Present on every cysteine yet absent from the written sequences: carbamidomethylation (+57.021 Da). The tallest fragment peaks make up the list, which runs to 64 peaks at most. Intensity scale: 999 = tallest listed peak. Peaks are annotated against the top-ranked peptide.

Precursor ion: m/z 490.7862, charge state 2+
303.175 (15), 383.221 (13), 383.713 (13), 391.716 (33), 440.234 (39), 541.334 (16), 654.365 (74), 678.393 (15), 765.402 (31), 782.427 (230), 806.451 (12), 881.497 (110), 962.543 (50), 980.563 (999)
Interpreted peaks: 303.175 = y2 +QR, 440.234 = y3 +H, 654.365 = y4 +K(hib), 782.427 = y5 +Q, 391.716 = y5++, 881.497 = y6 +V, 541.334 = b4, 678.393 = b5 +H, 806.451 = b6 +Q, 765.402 = y5-NH3, 980.563 = p
First choice: VVQK(hib)HQR (prob. 90%)
Modified residues: hydroxyisobutyrylation on K4
Monoisotopic mass: 979.5563 Da
Error: +1.6 ppm
Backbone bonds with an ion: 6 of 6
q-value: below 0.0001
Protein: Aldehyde dehydrogenase family 16 member A1 (Aldh16a1, Q571I9)
Position in protein: 111-117
Protein's organism: Mus musculus
Observed mass: 979.558 Da

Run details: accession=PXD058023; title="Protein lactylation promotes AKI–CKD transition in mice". The sample derives from Mus musculus. The sample: material: kidney. For digestion, trypsin was used. Data were collected on timsTOF Pro. Processing: isotope clusters collapsed and converted to charge 1; other peaks left as measured.